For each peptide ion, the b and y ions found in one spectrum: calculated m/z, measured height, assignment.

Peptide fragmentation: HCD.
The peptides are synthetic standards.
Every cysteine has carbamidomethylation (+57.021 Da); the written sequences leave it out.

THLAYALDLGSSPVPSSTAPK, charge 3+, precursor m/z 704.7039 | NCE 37
687.367 [100] <y7>
885.446 [55] <b8>
657.336 [49] <b6>
352.198 [39] <b3>
883.488 [38] <y9>
239.114 [37] <b2>
244.166 [31] <y2>
423.235 [28] <b4>
586.298 [23] <b5>
770.420 [19] <b7>
344.187 [15] <y7 2+>
315.203 [10] <y3>
503.282 [8] <y5>
590.314 [8] <y6>
786.436 [7] <y8>
970.520 [7] <y10>
1114.574 [6] <y12>
147.113 [5] <y1>
998.531 [5] <b9>
443.227 [5] <b8 2+>
1057.552 [4] <y11>
385.713 [3] <b7 2+>
416.250 [3] <y4>
1055.552 [3] <b10>
442.248 [2] <y9 2+>
485.764 [1] <y10 2+>
528.280 [1] <b10 2+>
499.769 [1] <b9 2+>

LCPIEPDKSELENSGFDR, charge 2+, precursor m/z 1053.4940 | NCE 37
1493.687 [100] <y13>
274.122 [61] <b2>
1153.512 [55] <y10>
1281.607 [50] <y11>
175.119 [46] <y1>
371.175 [39] <b3>
695.311 [31] <y6>
937.437 [29] <y8>
747.347 [18] <y13 2+>
1622.729 [17] <y14>
1066.480 [17] <y9>
824.353 [16] <y7>
581.268 [15] <y5>
916.937 [15] <y16 2+>
494.236 [13] <y4>
641.307 [13] <y11 2+>
1396.634 [12] <y12>
1832.866 [11] <y16>
641.821 [5] <b11 2+>
811.868 [5] <y14 2+>
1735.813 [4] <y15>
484.259 [4] <b4>
290.146 [4] <y2>
437.214 [4] <y3>
908.925 [3] <b16 2+>
868.410 [3] <y15 2+>

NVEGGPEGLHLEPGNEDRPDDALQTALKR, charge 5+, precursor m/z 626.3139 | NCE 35
588.383 [100] <y5>
214.119 [65] <b2>
175.119 [61] <y1>
948.482 [58] <y17 2+>
716.441 [55] <y6>
487.335 [50] <y4>
416.298 [30] <y3>
632.657 [27] <y17 3+>
1013.003 [20] <y18 2+>
692.389 [17] <y12 2+>
294.695 [15] <y5 2+>
244.171 [15] <y4 2+>
303.214 [15] <y2>
343.161 [14] <b3>
1069.545 [14] <y19 2+>
759.052 [12] <y20 3+>
899.956 [10] <y16 2+>
815.754 [9] <y22 3+>
814.424 [8] <y14 2+>
358.724 [7] <y6 2+>
891.119 [7] <y24 3+>
749.902 [7] <y13 2+>
910.126 [7] <y25 3+>
929.134 [6] <y26 3+>
950.943 [6] <b18 2+>
871.445 [5] <y15 2+>
415.266 [5] <y7 2+>
614.338 [4] <y11 2+>
339.201 [4] <y9 3+>
500.271 [4] <y13 3+>
554.257 [4] <b6>
713.366 [3] <y19 3+>

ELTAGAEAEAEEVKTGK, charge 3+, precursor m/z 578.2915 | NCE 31
659.828 [100] <y13 2+>
745.870 [42] <y15 2+>
695.346 [41] <y14 2+>
861.468 [24] <y8>
595.799 [19] <y11 2+>
243.134 [16] <b2>
631.317 [16] <y12 2+>
531.277 [15] <y10 2+>
305.182 [14] <y3>
790.430 [14] <y7>
147.113 [14] <y1>
204.134 [13] <y2>
990.510 [13] <y9>
1061.547 [12] <y10>
433.277 [12] <y4>
661.388 [11] <y6>
532.345 [9] <y5>
1190.590 [7] <y11>
431.237 [6] <y8 2+>
495.759 [5] <y9 2+>
344.182 [3] <b3>
1318.649 [2] <y13>
331.198 [2] <y6 2+>

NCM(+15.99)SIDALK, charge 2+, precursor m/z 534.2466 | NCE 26
793.412 [100] <y7>
477.225 [97] <y8 2+>
646.377 [70] <y6>
275.081 [60] <b2>
147.113 [51] <y1>
331.234 [35] <y3>
446.261 [32] <y4>
260.197 [18] <y2>
422.116 [12] <b3>
953.443 [12] <y8>
559.345 [10] <y5>

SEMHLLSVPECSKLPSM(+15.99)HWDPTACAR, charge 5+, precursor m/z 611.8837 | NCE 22
720.320 [100] <y18 3+>
711.349 [22] <b6>
798.381 [18] <b7>
675.324 [11] <y6>
782.354 [10] <y20 3+>
338.166 [6] <y6 2+>
217.082 [6] <b2>
399.694 [6] <b7 2+>
897.450 [6] <b8>
598.265 [5] <b5>
449.229 [5] <b8 2+>
477.224 [4] <y4>
722.808 [4] <y12 2+>
753.343 [4] <y19 3+>
687.969 [4] <y17 3+>
644.955 [3] <y16 3+>
790.351 [3] <y7>
898.440 [3] <b16 2+>
406.187 [3] <y3>
356.178 [3] <b6 2+>
562.276 [2] <b10 2+>
299.636 [2] <b5 2+>
485.181 [1] <b4>
820.049 [1] <y21 3+>
685.808 [1] <b12 2+>
693.994 [1] <b18 3+>
482.208 [1] <y12 3+>
239.116 [1] <y4 2+>
175.119 [1] <y1>

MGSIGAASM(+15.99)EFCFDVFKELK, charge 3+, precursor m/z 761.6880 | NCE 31
947.939 [100] <y16 2+>
276.101 [78] <b3>
848.391 [40] <y13 2+>
189.069 [38] <b2>
147.113 [29] <y1>
260.197 [29] <y2>
883.910 [27] <y14 2+>
919.429 [24] <y15 2+>
1185.597 [24] <y9>
1076.508 [21] <y19 2+>
517.334 [21] <y4>
664.403 [19] <y5>
1025.567 [16] <y8>
1332.666 [16] <y10>
878.498 [15] <y7>
389.239 [15] <y3>
763.471 [15] <y6>
1047.997 [14] <y18 2+>
1004.481 [14] <y17 2+>
804.875 [10] <y12 2+>
731.358 [9] <y11 2+>
1461.708 [8] <y11>
666.836 [6] <y10 2+>
588.281 [4] <b7>

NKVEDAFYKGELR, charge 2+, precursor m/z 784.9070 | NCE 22
1227.600 [100] <y10>
1326.669 [89] <y11>
288.203 [60] <y2>
243.145 [59] <b2>
342.214 [46] <b3>
663.838 [46] <y11 2+>
1281.611 [45] <b11>
586.283 [42] <b5>
727.886 [37] <y12 2+>
983.531 [36] <y8>
474.267 [27] <y4>
765.425 [25] <y6>
602.362 [18] <y5>
657.320 [18] <b6>

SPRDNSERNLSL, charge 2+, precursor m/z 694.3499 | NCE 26
932.480 [100] <y8>
456.220 [70] <b4>
602.307 [53] <y10 2+>
786.338 [45] <b7>
628.803 [45] <b11 2+>
471.723 [41] <b8 2+>
1047.506 [35] <y9>
219.134 [30] <y2>
528.745 [29] <b9 2+>
585.286 [27] <b10 2+>

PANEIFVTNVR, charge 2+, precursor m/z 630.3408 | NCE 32
735.415 [100] <y6>
169.097 [59] <b2>
175.119 [57] <y1>
412.183 [54] <b4>
283.140 [40] <b3>
848.499 [39] <y7>
1091.584 [34] <y9>
588.346 [30] <y5>
1162.621 [30] <y10>
489.274 [25] <y8 2+>
489.278 [25] <y4>
977.541 [22] <y8>
525.267 [20] <b5>
388.230 [8] <y3>

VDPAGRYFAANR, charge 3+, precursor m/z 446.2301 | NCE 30
561.794 [100] <y10 2+>
513.267 [51] <y9 2+>
477.749 [17] <y8 2+>
215.103 [9] <b2>
619.307 [7] <y11 2+>
175.119 [5] <y1>
431.236 [4] <y4>
741.368 [3] <y6>
360.199 [3] <y3>
578.305 [2] <y5>
289.162 [1] <y2>